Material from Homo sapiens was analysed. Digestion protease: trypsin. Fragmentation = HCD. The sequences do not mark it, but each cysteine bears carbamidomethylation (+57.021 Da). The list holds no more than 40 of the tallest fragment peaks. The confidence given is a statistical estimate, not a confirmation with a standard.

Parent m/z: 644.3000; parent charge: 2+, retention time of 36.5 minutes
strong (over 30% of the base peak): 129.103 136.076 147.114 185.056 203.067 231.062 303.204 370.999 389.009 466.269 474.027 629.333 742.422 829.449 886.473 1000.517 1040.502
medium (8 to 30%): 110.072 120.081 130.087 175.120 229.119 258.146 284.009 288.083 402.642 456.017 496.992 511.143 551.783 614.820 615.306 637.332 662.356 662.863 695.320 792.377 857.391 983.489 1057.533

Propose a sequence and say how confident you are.
DDGNGSIYYGVK
Conf.: confident, 99%
Next best: none

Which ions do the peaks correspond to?
- 129.103: y1-H2O
- 130.087: y1-NH3
- 136.076: Y immonium
- 147.114: y1
- 203.067: a2
- 231.062: b2
- 258.146: internal GSI
- 288.083: b3
- 303.204: y3
- 466.269: y4
- 629.333: y5
- 742.422: y6
- 829.449: y7
- 886.473: y8
- 983.489: y9-NH3
- 1000.517: y9
- 1040.502: y10-NH3
- 1057.533: y10

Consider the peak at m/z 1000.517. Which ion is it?
At m/z 1000.517 the ion is y9, which denotes the last 9 residues (NGSIYYGVK), charge 1+.

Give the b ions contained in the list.
b2 and b3.

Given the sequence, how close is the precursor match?
The deviation from the calculated m/z of 644.2962 is +5.9 ppm.